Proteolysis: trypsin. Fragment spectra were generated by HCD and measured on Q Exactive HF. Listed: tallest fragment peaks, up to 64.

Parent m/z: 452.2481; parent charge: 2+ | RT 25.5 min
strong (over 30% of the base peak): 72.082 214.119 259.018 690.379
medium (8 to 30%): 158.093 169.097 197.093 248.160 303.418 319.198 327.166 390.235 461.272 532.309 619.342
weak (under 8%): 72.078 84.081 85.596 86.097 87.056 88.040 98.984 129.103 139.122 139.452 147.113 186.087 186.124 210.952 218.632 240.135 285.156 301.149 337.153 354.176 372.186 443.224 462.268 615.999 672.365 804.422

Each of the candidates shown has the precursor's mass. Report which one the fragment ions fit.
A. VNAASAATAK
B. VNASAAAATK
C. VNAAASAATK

Choice B (VNASAAAATK).

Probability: 0.99
Fragment ions:
- 147.113: y1
- 248.160: y2
- 319.198: y3
- 390.235: y4
- 461.272: y5
- 532.309: y6
- 619.342: y7
- 690.379: y8
- 804.422: y9
- 214.119: b2
- 285.156: b3
- 372.186: b4
- 443.224: b5
- 129.103: y1-H2O
- 672.365: y8-H2O
- 197.093: b2-NH3
- 354.176: b4-H2O
- 186.124: a2
- 158.093: internal NA-CO
- 186.087: internal NA
- 301.149: internal ASAA
- 72.082: imm. V
- 84.081: imm. K-NH3
- 87.056: imm. N